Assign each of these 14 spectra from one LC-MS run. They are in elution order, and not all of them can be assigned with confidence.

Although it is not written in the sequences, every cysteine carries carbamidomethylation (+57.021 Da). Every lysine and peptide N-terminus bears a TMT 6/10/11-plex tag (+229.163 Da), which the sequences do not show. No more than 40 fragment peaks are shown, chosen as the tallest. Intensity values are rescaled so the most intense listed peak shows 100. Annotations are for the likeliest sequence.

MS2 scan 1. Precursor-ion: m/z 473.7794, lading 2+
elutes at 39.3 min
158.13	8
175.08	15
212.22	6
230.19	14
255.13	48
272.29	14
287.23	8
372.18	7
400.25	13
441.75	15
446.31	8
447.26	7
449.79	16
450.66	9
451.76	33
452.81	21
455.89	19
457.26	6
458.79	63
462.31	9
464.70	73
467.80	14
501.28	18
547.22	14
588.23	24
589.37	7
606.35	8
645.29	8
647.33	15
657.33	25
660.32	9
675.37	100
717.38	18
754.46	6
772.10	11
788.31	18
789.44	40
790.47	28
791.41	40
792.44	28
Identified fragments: 175.08 [y1 +R]; 272.29 [y2 +P]; 446.31 [y4 +SS]; 547.22 [y5 +T]; 660.32 [y6 +L]; 287.23 [b1 +G]; 400.25 [b2 +L]; 501.28 [b3 +T]; 588.23 [b4 +S]; 675.37 [b5 +S]; 158.13 [y1-NH3]; 255.13 [y2-NH3]; 657.33 [b5-H2O]; 754.46 [b6-H2O]; 372.18 [a2]; 647.33 [a5]; 464.70 [p-H2O++]; 589.37 [b4 iso1]
Peptide call: GLTSSPR
Match probability: 0.99
Could also be: none close

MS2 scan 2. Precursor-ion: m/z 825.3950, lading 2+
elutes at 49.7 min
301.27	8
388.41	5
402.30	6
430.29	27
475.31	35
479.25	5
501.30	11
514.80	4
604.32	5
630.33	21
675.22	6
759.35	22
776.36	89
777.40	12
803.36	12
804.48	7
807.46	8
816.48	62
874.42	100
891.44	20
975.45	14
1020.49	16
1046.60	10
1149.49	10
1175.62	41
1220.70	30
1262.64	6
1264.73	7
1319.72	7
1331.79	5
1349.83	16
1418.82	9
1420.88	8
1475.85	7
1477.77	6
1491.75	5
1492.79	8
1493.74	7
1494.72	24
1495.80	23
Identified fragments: 388.41 [y4]; 475.31 [y5 +S]; 604.32 [y6 +E]; 776.36 [y8 +TA]; 891.44 [y9 +D]; 1020.49 [y10 +E]; 1149.49 [y11 +E]; 1220.70 [y12 +A]; 301.27 [b1 +A]; 430.29 [b2 +E]; 501.30 [b3 +A]; 630.33 [b4 +E]; 874.42 [b6 +ED]; 975.45 [b7 +T]; 1046.60 [b8 +A]; 1175.62 [b9 +E]; 1262.64 [b10 +S]; 1319.72 [b11 +G]; 1418.82 [b12 +V]; 1475.85 [b13 +G]; 402.30 [a2]; 759.35 [b5 or y8-NH3]; 816.48 [p-H2O++]; 777.40 [y8 iso1]
Peptide call: AEAEEDTAESGVGR
Match probability: 0.99
Could also be: none close

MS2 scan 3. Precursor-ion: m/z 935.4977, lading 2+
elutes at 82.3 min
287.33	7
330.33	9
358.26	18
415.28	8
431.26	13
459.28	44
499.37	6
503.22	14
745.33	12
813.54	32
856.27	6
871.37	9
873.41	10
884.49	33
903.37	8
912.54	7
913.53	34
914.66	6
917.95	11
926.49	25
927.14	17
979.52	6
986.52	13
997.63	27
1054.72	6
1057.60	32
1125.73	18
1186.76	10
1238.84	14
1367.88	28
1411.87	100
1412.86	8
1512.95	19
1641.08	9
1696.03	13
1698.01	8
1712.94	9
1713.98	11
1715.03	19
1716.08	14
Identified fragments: 503.22 [y4]; 745.33 [y6 +LE]; 873.41 [y7 +Q]; 986.52 [y8 +I]; 1057.60 [y9 +A]; 1186.76 [y10 +E]; 1411.87 [y12 +PQ]; 1512.95 [y13 +T]; 287.33 [b1 +G]; 358.26 [b2 +A]; 459.28 [b3 +T]; 813.54 [b6 +PQE]; 884.49 [b7 +A]; 997.63 [b8 +I]; 1125.73 [b9 +Q]; 1238.84 [b10 +L]; 1367.88 [b11 +E]; 1696.03 [b14 +QAE]; 979.52 [b8-H2O]; 330.33 [a2]; 431.26 [a3]; 926.49 [p-H2O++]; 1412.86 [y12 iso1]
Peptide call: GATPQEAIQLEQAER
Match probability: 0.99
Could also be: none close

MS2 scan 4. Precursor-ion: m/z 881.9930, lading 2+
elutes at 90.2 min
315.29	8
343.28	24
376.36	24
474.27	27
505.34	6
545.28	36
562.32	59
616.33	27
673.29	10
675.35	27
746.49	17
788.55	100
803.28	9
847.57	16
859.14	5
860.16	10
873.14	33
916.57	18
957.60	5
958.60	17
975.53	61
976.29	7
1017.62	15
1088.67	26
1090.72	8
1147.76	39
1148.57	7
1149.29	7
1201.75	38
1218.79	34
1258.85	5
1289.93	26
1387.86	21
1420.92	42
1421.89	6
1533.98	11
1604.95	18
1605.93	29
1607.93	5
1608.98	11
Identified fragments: 376.36 [y1 +K]; 505.34 [y2 +E]; 562.32 [y3 +G]; 675.35 [y4 +L]; 746.49 [y5 +A]; 847.57 [y6 +T]; 975.53 [y7 +Q]; 1090.72 [y8 +D]; 1147.76 [y9 +G]; 1218.79 [y10 +A]; 1289.93 [y11 +A]; 1420.92 [y12 +M]; 343.28 [b1 +I]; 474.27 [b2 +M]; 545.28 [b3 +A]; 616.33 [b4 +A]; 673.29 [b5 +G]; 788.55 [b6 +D]; 916.57 [b7 +Q]; 1017.62 [b8 +T]; 1088.67 [b9 +A]; 1201.75 [b10 +L]; 1258.85 [b11 +G]; 1387.86 [b12 +E]; 957.60 [y7-H2O]; 958.60 [y7-NH3]; 315.29 [a1]; 873.14 [p-H2O++]; 1148.57 [y9 iso1]; 1421.89 [y12 iso1]
Peptide call: IMAAGDQTALGEK
Match probability: 0.50
Could also be: IMAAGDQTAIGEK - 0.50
Mass alone cannot separate the I and L versions.

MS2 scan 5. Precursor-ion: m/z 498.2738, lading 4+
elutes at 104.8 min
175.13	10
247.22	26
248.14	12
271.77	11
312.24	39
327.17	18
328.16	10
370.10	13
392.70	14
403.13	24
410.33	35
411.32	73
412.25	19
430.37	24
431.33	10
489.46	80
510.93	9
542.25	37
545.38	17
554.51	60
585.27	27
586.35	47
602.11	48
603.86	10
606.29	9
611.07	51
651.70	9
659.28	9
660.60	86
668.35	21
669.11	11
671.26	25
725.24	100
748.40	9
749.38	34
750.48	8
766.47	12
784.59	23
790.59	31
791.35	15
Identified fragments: 175.13 [y1 +R]; 312.24 [y2 +H]; 411.32 [y3 +V]; 542.25 [y4 +M]; 271.77 [y4++]; 671.26 [y5 +E]; 370.10 [y9+++]; 603.86 [y10++ +V]; 403.13 [y10+++]; 668.35 [y11++ +E]; 430.37 [b2 +IS]; 784.59 [b5 +PQE]; 510.93 [b7++ +VH]; 611.07 [b9++ +SL]; 660.60 [b10++ +V]; 725.24 [b11++ +E]; 790.59 [b12++ +M]; 606.29 [b14+++ +VH]; 766.47 [b5-H2O]; 602.11 [b9-H2O++]; 545.38 [b8-H2O++ or y9-H2O++]; 554.51 [y9++ or b8++]; 412.25 [y3 iso1]
Peptide call: ISPQEVHSLVEMVHR
Match probability: 0.99
Could also be: none close

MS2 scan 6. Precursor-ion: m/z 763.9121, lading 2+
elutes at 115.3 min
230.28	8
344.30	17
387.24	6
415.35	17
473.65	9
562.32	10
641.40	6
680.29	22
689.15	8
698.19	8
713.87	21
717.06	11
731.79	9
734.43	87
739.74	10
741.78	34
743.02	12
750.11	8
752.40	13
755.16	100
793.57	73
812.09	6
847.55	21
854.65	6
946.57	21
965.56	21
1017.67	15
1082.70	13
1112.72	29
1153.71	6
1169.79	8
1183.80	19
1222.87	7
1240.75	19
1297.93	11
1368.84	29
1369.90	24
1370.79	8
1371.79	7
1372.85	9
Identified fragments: 793.57 [y7]; 965.56 [y9 +GD]; 1112.72 [y10 +F]; 1183.80 [y11 +A]; 344.30 [b1 +N]; 415.35 [b2 +A]; 562.32 [b3 +F]; 734.43 [b5 +GD]; 847.55 [b6 +I]; 946.57 [b7 +V]; 1017.67 [b8 +A]; 387.24 [a2]; 755.16 [p-H2O++]
Peptide call: NAFGDIVATSFR
Match probability: 0.99
Could also be: none close

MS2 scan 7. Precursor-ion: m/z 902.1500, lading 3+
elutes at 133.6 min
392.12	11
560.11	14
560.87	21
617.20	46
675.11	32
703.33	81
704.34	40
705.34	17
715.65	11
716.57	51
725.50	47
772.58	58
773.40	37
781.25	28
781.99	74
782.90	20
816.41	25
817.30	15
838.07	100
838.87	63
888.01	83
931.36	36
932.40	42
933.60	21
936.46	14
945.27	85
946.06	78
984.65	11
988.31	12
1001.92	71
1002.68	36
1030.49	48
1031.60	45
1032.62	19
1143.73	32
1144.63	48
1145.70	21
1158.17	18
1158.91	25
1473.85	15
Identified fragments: 392.12 [y3 +GCR]; 703.33 [y6 +PDV]; 816.41 [y7 +L]; 931.36 [y8 +D]; 1030.49 [y9 +V]; 1143.73 [y10 +I]; 617.20 [b10++]; 781.25 [b13++ +DTL]; 838.07 [b14++ +I]; 888.01 [b15++ +V]; 945.27 [b16++ +D]; 1001.92 [b17++ +L]; 772.58 [b13-H2O++]; 936.46 [b16-H2O++ or b16-NH3++]; 704.34 [y6 iso1]; 817.30 [y7 iso1]
Peptide call: APGHTQLANIDTLIVDLPDVGCR
Match probability: 0.90
Could also be: none close

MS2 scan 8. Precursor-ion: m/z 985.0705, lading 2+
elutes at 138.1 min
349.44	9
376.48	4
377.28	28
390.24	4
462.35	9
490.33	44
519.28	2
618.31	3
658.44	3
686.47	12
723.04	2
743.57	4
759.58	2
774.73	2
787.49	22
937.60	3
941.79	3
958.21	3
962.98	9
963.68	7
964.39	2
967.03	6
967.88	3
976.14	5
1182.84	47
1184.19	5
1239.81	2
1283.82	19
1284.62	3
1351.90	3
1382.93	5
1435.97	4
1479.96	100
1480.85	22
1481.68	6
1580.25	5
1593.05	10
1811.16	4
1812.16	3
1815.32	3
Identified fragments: 390.24 [y3 +SQR]; 519.28 [y4 +E]; 618.31 [y5 +V]; 774.73 [y7 +GV]; 1182.84 [y11]; 1283.82 [y12 +T]; 1382.93 [y13 +V]; 1479.96 [y14 +P]; 1593.05 [y15 +L]; 377.28 [b1 +F]; 490.33 [b2 +L]; 686.47 [b4 +PV]; 787.49 [b5 +T]; 1351.90 [b11]; 1580.25 [b13 +VE]; 349.44 [a1]; 462.35 [a2]; 658.44 [a4]; 759.58 [a5]; 976.14 [p-H2O++]; 1480.85 [y14 iso1]
Peptide call: FLPVTPTPLGVVESQR
Match probability: 0.99
Could also be: none close

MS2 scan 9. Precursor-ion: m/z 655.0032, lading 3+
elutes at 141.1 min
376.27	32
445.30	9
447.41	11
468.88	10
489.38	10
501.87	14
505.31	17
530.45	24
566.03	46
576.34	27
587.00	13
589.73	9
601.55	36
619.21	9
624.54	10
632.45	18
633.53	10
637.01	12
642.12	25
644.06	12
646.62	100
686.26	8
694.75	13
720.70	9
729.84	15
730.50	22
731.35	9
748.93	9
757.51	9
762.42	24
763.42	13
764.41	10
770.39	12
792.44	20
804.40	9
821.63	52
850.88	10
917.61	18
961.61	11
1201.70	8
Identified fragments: 505.31 [y4]; 576.34 [y5 +A]; 762.42 [y6 +W]; 961.61 [y9 +GAA]; 632.45 [b4]; 792.44 [b5 +C]; 530.45 [b8++ +PLG]; 566.03 [b9++ +A]; 1201.70 [b10 +A]; 601.55 [b10++]; 694.75 [b11++ +W]; 729.84 [b12++ +A]; 633.53 [b4 iso1]; 763.42 [y6 iso1]
Peptide call: SALMCPLGAAWACLGR
Match probability: 0.90
Could also be: none close

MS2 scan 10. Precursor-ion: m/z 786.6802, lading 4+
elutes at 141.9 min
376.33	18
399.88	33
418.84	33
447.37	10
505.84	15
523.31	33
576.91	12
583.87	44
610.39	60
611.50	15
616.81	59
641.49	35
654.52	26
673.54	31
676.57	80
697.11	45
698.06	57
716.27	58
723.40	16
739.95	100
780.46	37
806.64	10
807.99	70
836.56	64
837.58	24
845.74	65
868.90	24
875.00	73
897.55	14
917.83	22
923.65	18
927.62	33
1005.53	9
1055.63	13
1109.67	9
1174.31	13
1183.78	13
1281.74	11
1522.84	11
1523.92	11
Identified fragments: 376.33 [y1 +K]; 523.31 [y2 +F]; 610.39 [y3 +S]; 723.40 [y4 +I]; 780.46 [y5 +G]; 927.62 [y6 +F]; 1055.63 [y8 +GA]; 1183.78 [y10 +GA]; 399.88 [b5++]; 505.84 [b7++ +PD]; 676.57 [b10++ +IID]; 806.64 [b12++ +PY]; 875.00 [b13++ +H]; 583.87 [b13+++]; 616.81 [b14+++ +V]; 654.52 [b15+++ +L]; 673.54 [b16+++ +G]; 697.11 [b17+++ +A]; 716.27 [b18+++ +G]; 739.95 [b19+++ +A]; 807.99 [b21+++ +FG]; 845.74 [b22+++ +I]; 923.65 [b24+++ +SF]; 611.50 [y3 iso1]
Peptide call: ARPEDPDIIDPYHVLGAGAFGISFK
Match probability: 0.99
Could also be: none close

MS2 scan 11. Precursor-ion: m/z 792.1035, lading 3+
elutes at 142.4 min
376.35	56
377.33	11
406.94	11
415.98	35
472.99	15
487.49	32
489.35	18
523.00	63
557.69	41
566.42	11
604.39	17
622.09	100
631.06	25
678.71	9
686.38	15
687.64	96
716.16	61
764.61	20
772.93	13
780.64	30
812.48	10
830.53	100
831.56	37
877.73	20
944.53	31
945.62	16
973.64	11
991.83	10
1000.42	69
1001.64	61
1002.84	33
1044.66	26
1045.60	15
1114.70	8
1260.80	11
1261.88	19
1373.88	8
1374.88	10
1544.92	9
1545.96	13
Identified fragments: 376.35 [y1 +K]; 489.35 [y2 +I]; 604.39 [y3 +D]; 830.53 [y5 +PE]; 415.98 [y5++]; 944.53 [y6 +N]; 472.99 [y6++]; 1001.64 [y7 +G]; 1114.70 [y8 +I]; 686.38 [b4]; 973.64 [b7 +TDA]; 487.49 [b7++]; 1044.66 [b8 +A]; 523.00 [b8++]; 566.42 [b9++ +S]; 1260.80 [b10 +E]; 631.06 [b10++]; 1373.88 [b11 +I]; 687.64 [b11++]; 716.16 [b12++ +G]; 1544.92 [b13 +N]; 772.93 [b13++]; 1000.42 [b17++]; 678.71 [b11-H2O++]; 557.69 [b9-H2O++ or y8++]; 622.09 [b10-H2O++ or y9++]; 812.48 [y5-H2O or b14-H2O++]; 377.33 [y1 iso1]; 831.56 [y5 iso1]; 1045.60 [b8 iso1]
Peptide call: LMVITDAASEIGNPEDIK
Match probability: 0.99
Could also be: none close

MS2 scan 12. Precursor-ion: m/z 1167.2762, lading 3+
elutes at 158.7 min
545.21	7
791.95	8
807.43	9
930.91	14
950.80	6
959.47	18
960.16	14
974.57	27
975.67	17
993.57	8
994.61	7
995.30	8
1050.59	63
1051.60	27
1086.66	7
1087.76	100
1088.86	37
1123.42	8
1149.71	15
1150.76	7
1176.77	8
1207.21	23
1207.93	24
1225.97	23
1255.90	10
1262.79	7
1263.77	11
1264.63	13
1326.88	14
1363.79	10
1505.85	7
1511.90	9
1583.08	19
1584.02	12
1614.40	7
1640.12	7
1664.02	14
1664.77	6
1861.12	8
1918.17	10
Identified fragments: 545.21 [y5]; 807.43 [y7 +FD]; 993.57 [y9 +GE]; 1050.59 [y10 +G]; 1149.71 [y11 +V]; 1262.79 [y12 +L]; 1505.85 [y15 +GDA]; 1861.12 [y18 +PEE]; 930.91 [y18++]; 1918.17 [y19 +G]; 959.47 [y19++]; 995.30 [y20++ +A]; 1123.42 [y24++]; 1207.21 [y26++ +PA]; 1263.77 [y27++ +L]; 974.57 [b8]; 1255.90 [b11 +LPA]; 1326.88 [b12 +A]; 1511.90 [b15 +GGA]; 1583.08 [b16 +A]; 791.95 [b16++]; 1640.12 [b17 +G]; 1225.97 [b25++]; 950.80 [y19-H2O++]; 1087.76 [b9 or y23++]; 975.67 [b8 iso1]; 1051.60 [y10 iso1]; 1150.76 [y11 iso1]; 1584.02 [b16 iso1]
Peptide call: SLSSVTGLLPAAGGAAGPEEGDALVGGEFDSALVR
Match probability: 0.90
Could also be: none close

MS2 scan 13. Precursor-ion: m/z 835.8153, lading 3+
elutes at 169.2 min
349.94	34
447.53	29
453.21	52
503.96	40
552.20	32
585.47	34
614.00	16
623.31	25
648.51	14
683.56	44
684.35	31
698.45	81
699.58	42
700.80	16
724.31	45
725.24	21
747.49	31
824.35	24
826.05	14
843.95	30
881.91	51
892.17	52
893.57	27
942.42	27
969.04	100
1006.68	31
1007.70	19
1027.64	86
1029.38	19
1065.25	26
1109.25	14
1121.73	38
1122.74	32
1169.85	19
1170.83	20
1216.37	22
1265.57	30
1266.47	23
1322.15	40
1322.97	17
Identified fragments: 453.21 [y3 +YDR]; 552.20 [y4 +V]; 623.31 [y5 +A]; 724.31 [y6 +T]; 1121.73 [y10]; 683.56 [b4]; 893.57 [b6 +PI]; 447.53 [b6++]; 1006.68 [b7 +L]; 1169.85 [b8 +Y]; 614.00 [b9++ +G]; 942.42 [b16++]; 648.51 [b10-H2O++]; 826.05 [b14-H2O++]; 725.24 [y6 iso1]; 1007.70 [b7 iso1]; 1122.74 [y10 iso1]
Peptide call: LVLQPILYGSAGNLITAVYDR
Match probability: 0.90
Could also be: none close

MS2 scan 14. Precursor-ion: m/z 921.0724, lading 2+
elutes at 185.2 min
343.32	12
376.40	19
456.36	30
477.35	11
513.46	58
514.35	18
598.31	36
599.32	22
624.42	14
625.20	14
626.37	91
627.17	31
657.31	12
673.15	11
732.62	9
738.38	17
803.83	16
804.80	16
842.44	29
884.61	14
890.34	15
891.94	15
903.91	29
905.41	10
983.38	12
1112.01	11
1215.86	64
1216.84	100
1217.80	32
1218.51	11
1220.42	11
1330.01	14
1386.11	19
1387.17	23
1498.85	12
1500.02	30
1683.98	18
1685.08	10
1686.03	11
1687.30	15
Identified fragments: 376.40 [y1 +K]; 477.35 [y2 +T]; 624.42 [y3 +F]; 884.61 [y5 +FI]; 1215.86 [y8 +PFS]; 1386.11 [y10 +GL]; 1498.85 [y11 +L]; 343.32 [b1 +L]; 456.36 [b2 +L]; 513.46 [b3 +G]; 626.37 [b4 +L]; 514.35 [b3 iso1]; 627.17 [b4 iso1]
Peptide call: LLGLPFSFIFTK
Match probability: 0.99
Could also be: none close

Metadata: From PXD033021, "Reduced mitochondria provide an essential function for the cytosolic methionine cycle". Material from Paratrimastix pyriformis was analysed. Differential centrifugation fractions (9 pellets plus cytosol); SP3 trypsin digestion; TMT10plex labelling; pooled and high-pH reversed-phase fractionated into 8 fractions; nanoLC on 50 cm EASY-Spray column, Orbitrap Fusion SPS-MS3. Recorded for this sample: material: cells; tmt channels: differential centrifugation subcellular fractions (LOPIT). The protease here was trypsin. Data were collected with CID fragmentation on Orbitrap Fusion. Fragment masses are of low resolution, good to about 0.5 m/z.